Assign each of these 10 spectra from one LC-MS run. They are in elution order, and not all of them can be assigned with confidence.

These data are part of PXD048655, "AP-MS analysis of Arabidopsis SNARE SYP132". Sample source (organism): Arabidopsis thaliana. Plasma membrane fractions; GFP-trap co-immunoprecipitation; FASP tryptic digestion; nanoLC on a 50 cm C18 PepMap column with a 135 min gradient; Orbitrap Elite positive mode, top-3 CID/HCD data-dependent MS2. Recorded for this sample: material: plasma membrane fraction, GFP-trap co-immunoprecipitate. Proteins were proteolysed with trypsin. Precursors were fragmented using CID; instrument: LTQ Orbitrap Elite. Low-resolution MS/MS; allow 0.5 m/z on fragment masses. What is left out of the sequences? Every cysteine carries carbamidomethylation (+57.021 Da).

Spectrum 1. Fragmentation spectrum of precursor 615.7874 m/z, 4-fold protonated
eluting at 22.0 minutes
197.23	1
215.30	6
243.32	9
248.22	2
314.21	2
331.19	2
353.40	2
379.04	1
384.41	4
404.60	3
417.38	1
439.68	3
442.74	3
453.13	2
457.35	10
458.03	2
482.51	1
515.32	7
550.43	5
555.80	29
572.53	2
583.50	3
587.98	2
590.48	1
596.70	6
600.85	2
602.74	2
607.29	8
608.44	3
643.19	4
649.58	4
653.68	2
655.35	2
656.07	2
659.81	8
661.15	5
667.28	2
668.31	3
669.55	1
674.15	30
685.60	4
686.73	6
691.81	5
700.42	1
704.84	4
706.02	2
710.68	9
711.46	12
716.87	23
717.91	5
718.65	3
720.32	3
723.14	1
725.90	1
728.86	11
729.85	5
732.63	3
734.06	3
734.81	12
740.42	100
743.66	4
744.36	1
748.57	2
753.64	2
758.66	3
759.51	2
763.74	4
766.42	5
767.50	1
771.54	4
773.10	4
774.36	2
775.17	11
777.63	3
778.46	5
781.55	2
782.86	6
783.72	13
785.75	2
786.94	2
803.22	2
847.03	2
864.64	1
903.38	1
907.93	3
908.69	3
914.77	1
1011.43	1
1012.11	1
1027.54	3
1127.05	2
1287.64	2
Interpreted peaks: 243.32 b2 | 314.21 b3 | 457.35 y9(2+) | 710.68 y20-18(3+) or y20-17(3+) | 716.87 b13(2+) | 740.42 y21(3+) | 774.36 b14(2+)
Best hit: LEAQGGKEGKEW(+3.99)DDGAEHDGVTK
Certainty: 80%
Next best: none found

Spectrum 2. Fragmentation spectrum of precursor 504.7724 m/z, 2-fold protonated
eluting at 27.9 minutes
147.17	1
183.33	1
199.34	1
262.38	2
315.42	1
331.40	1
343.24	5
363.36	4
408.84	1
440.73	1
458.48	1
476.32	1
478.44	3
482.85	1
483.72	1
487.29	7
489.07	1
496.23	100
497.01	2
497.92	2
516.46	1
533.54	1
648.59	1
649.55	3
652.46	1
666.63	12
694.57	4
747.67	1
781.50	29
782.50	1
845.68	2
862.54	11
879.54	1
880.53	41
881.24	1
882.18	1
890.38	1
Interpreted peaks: 343.24 b3 | 363.36 y3 | 496.23 precursor-18(2+) | 649.55 y5-17 | 666.63 y5 | 781.50 y6 | 782.50 y6 M+1 | 845.68 b7-17 | 862.54 b7 | 880.53 y7
Best hit: KVDW(+3.99)LTDK
Certainty: 90%
Next best: none found

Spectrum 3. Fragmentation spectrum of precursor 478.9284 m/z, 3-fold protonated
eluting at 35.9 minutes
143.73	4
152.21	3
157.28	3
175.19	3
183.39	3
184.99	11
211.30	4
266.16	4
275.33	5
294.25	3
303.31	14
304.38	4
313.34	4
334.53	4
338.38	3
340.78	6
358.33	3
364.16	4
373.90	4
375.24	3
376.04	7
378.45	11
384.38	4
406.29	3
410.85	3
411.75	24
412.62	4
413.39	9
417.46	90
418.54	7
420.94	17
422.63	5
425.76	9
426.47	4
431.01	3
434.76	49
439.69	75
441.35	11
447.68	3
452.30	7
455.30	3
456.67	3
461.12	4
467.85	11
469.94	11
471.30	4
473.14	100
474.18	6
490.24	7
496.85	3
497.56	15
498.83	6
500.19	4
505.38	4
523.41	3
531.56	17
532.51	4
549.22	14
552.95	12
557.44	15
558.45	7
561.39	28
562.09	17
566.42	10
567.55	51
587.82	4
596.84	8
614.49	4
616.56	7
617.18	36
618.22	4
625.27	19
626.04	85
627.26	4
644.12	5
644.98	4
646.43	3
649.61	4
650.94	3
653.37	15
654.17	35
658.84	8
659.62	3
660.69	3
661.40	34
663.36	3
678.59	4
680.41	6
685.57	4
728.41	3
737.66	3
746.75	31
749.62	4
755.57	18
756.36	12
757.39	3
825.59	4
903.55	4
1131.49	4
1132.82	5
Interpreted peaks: 175.19 y1 | 313.34 b3 | 417.46 y3 | 418.54 y3 M+1 | 441.35 y11(3+) | 473.14 precursor-18(3+) | 552.95 y9-18(2+) | 557.44 b10-18(2+) | 562.09 y9(2+) | 566.42 b10(2+) | 661.40 y5 or b6
Best hit: LKAHPNLDEIER
Certainty: 35%
Next best: KNEEIAAFLDKR via the M+1 peak (5%)

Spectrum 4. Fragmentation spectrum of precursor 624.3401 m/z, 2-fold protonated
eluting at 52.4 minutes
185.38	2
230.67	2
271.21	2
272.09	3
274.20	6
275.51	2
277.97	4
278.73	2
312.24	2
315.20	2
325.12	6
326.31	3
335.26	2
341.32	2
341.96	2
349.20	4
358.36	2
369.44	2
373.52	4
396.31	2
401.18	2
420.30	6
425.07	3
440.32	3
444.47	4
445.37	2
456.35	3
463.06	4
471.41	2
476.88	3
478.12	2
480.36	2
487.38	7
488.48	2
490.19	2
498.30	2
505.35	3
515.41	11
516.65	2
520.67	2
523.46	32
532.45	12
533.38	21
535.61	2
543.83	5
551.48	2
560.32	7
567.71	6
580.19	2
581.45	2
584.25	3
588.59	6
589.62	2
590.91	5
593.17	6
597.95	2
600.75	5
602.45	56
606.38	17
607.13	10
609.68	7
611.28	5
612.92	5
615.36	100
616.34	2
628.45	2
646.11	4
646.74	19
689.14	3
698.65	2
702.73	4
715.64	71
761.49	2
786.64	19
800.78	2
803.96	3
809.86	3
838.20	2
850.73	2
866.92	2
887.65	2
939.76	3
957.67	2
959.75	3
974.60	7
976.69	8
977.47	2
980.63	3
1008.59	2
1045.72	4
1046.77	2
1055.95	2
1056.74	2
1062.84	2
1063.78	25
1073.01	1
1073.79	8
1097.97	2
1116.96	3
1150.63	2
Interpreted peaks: 274.20 y2 | 373.52 y3 | 444.47 b4-18 | 487.38 y4 | 488.48 y4 M+1 | 515.41 b5-18 | 523.46 y9-18(2+) | 532.45 y9(2+) | 533.38 b5 | 602.45 y5 | 615.36 precursor-18(2+) | 646.74 b6 | 715.64 y6 | 761.49 b7 | 786.64 y7 | 974.60 b9 | 976.69 y8 | 1056.74 b10-17 | 1063.78 y9 | 1073.79 b10
Best hit: ALSW(+3.99)AIDNVVR
Certainty: 90%
Next best: none found

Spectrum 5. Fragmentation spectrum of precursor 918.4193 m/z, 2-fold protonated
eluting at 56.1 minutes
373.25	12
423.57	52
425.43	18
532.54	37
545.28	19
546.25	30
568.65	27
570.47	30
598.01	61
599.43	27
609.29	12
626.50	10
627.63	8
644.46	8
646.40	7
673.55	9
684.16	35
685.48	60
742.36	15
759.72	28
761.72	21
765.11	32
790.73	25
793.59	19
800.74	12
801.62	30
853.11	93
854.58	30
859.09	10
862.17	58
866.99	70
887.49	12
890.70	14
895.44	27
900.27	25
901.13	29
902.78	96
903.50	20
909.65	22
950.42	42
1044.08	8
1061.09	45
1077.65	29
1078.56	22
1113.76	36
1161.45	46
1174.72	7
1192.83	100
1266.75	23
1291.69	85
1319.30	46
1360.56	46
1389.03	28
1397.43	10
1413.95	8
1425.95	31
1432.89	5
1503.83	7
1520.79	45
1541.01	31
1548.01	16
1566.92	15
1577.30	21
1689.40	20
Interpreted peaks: 423.57 y3 | 545.28 b5 | 570.47 y4 | 626.50 b6-18 | 644.46 b6 | 646.40 y10(2+) | 742.36 b7-17 | 887.49 y7 | 909.65 precursor-18(2+) | 1077.65 y8 | 1078.56 b9 | 1174.72 y9-18 | 1192.83 y9 | 1266.75 b11 | 1291.69 y10 | 1503.83 y12-17 | 1520.79 y12
Best hit: SEVNDVDW(+3.99)ESTFYLK
Certainty: 90%
Next best: none found

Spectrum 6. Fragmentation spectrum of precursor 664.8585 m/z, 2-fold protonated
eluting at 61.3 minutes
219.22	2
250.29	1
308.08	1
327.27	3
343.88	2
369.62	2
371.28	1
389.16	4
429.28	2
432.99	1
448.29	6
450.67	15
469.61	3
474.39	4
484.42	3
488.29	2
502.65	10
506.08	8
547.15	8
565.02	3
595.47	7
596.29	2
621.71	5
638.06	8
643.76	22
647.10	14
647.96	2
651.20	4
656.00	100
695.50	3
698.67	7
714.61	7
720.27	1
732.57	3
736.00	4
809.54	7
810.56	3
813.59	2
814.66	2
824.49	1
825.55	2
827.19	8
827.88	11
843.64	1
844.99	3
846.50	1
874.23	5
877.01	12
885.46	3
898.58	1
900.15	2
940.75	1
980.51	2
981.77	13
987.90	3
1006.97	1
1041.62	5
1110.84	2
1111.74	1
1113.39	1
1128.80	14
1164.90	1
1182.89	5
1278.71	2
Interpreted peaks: 450.67 y3 | 484.42 b5-18 | 502.65 b5 | 565.02 y9(2+) | 621.71 y10(2+) | 656.00 precursor-18(2+) | 698.67 y5 | 714.61 b7-18 | 732.57 b7 | 809.54 y6-18 | 827.88 y6 | 1110.84 y9-18 | 1128.80 y9 | 1182.89 b10
Best hit: SLSTLETFW(+3.99)LK
Certainty: 85%
Next best: none found

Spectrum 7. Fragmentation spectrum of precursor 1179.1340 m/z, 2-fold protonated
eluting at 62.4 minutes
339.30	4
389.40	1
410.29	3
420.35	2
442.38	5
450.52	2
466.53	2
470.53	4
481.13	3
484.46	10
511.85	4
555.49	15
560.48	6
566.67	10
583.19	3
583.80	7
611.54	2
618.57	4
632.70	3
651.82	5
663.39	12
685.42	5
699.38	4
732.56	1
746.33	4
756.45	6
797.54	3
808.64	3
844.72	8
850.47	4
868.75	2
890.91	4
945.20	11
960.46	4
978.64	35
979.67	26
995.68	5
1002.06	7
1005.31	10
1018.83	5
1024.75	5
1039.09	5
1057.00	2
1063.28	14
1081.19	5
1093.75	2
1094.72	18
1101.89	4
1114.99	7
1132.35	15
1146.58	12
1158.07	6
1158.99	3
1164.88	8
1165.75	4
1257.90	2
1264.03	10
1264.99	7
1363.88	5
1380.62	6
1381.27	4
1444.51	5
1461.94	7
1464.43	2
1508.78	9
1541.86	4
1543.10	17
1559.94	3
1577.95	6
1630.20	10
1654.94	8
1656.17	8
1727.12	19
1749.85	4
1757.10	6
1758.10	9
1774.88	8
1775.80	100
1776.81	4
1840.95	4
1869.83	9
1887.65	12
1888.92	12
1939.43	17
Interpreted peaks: 339.30 b4-18 | 420.35 y4 | 442.38 a5 | 470.53 b5 | 555.49 a6 | 685.42 y7-18 | 850.47 y8 | 978.64 y9 | 979.67 y9 M+1 | 995.68 b10 | 1005.31 b20(2+) | 1093.75 y10 | 1094.72 b11 | 1146.58 y11-18 | 1164.88 y11 | 1165.75 y11 M+1 | 1461.94 y14 | 1559.94 y15-17 | 1654.94 b16 | 1757.10 y17-18 | 1758.10 y17-17 | 1774.88 y17
Best hit: GVSLLLPTDVVVADKFAPDAN(+0.98)SK
Certainty: 65%
Next best: none found

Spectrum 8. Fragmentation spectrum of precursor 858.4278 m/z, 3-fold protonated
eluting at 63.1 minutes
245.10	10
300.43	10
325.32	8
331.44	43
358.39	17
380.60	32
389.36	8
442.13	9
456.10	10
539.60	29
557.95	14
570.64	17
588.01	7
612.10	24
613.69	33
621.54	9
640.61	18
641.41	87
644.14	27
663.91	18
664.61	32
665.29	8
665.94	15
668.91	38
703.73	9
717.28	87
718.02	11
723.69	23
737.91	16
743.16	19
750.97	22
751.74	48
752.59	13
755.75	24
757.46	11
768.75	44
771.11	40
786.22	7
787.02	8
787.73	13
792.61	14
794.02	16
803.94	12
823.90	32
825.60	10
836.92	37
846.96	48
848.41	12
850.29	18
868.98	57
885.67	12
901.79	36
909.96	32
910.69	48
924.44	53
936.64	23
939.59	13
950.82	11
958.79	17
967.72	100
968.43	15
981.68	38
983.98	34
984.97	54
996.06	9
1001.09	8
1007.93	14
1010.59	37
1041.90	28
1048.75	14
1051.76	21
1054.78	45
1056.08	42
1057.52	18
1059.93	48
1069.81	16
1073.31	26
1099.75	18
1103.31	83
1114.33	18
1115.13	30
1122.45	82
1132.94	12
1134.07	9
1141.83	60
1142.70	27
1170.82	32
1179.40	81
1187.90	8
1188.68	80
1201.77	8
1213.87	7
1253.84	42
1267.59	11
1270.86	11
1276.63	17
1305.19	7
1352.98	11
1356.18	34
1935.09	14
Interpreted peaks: 331.44 y3 | 557.95 b11(2+) | 640.61 y6 | 641.41 b6 | 644.14 b12-18(2+) | 717.28 b13(2+) | 755.75 y7 | 787.02 b15-18(2+) | 885.67 b8 | 909.96 b17(2+) | 1054.78 y10 | 1057.52 b10 | 1122.45 b21(2+) | 1132.94 y21(2+) | 1141.83 y11 | 1142.70 y11 M+1
Best hit: GHDM(+15.99)LAPFTAGW(+3.99)QSADLDPLVIAK
Certainty: 85%
Next best: none found

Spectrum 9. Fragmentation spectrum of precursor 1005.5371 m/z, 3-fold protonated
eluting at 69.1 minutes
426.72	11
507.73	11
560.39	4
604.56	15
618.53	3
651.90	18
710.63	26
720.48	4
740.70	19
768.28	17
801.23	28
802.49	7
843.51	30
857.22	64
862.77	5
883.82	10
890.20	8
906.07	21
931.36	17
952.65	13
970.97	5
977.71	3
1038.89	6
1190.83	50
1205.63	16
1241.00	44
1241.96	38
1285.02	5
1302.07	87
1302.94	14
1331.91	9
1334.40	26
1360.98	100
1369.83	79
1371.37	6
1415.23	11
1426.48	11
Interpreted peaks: 618.53 b6-17 | 651.90 y12(2+) | 768.28 y14-18(2+) | 857.22 b15(2+) | 883.82 b8 | 890.20 y24(3+) | 1190.83 y21(2+) | 1205.63 y11 | 1241.00 y22(2+) | 1285.02 y12-18 | 1334.40 y24(2+) | 1360.98 y25-18(2+) | 1369.83 y25(2+)
Best hit: YLAGETFTLTDLHHIPAIQ(+0.98)YLLGTPTK
Certainty: 70%
Next best: none found

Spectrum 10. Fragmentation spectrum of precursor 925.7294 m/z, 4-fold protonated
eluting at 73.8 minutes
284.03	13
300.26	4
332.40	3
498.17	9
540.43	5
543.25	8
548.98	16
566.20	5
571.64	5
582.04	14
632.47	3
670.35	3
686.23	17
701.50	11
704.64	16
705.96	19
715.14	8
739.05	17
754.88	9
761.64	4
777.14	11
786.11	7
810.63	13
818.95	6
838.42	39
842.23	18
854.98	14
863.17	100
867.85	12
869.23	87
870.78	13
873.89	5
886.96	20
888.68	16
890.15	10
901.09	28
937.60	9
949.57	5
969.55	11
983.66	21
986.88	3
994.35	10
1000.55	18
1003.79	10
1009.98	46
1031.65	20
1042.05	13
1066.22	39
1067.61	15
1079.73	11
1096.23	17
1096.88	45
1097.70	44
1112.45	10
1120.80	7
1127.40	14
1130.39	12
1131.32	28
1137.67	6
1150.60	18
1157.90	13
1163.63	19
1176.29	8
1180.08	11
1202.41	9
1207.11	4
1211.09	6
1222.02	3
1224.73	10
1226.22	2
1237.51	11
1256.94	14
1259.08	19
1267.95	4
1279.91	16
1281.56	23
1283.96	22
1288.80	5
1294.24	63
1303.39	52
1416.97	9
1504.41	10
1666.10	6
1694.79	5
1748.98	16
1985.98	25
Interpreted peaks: 300.26 b3 | 332.40 y4 | 548.98 b10(2+) | 571.64 b5 | 701.50 y7-17 | 704.64 y14(2+) | 810.63 y16(2+) | 842.23 b15(2+) | 863.17 y25-18(3+) | 869.23 y25(3+) | 870.78 b16(2+) | 983.66 b9 | 1009.98 y20(2+) | 1066.22 y21(2+) | 1096.23 y31(3+) | 1096.88 b10 | 1120.80 y11 | 1163.63 y33(3+) | 1666.10 b15-17 | 1748.98 b33(2+)
Best hit: IVSDRNPSNLPW(+3.99)GELGIDLVIEGTGVFVDRDGAGK
Certainty: 85%
Next best: none found